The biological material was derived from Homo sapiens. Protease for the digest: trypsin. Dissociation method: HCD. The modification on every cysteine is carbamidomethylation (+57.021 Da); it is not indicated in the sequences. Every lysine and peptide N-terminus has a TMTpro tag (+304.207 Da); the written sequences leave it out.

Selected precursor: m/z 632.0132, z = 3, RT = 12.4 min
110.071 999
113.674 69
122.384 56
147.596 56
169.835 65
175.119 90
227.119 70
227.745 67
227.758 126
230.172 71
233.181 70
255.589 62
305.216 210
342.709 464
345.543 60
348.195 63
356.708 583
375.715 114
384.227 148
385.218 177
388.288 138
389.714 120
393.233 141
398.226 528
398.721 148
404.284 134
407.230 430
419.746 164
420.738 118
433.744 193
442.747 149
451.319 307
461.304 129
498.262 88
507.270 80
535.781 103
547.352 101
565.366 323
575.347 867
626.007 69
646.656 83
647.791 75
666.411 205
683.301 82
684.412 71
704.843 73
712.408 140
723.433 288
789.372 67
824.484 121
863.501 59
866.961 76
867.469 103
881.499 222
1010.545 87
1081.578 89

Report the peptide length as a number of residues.
13 residues.

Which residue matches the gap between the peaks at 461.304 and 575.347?
Delta = 114.043; match: asparagine (N) (residue mass 114.043).

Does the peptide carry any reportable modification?
No, none.

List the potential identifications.
VGNHTAEGTGTNK
How sure: confident, 99%

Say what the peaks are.
y1 (451.319), y2 (565.366), y3 (666.411), y4 (723.433), y5 (824.484), y6 (881.499), y7 (1010.545), y8 (1081.578), b1 (404.284), b2 (461.304), b3 (575.347), b4 (712.408), b4²⁺ (356.708), b5²⁺ (407.230), b6²⁺ (442.747), b7²⁺ (507.270), b8²⁺ (535.781), b4-NH3²⁺ (348.195), b5-H2O²⁺ (398.226), b5-NH3²⁺ (398.721), b6-NH3 (867.469), b6-H2O²⁺ (433.744), b7-H2O²⁺ (498.262), a3 (547.352), a4 (684.412), prec-H2O³⁺ (626.007), imm(H) (110.071), intact tag (305.216)

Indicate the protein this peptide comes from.
Double-stranded RNA-binding protein Staufen homolog 1 (STAU1, O95793), residues 325 to 337.

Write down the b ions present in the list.
b1, b2, b3, b4, b5, b6, b7 and b8.

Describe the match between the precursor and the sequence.
The theoretical m/z is 632.0140, which gives an error of -1.2 ppm.

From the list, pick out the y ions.
y1, y2, y3, y4, y5, y6, y7 and y8.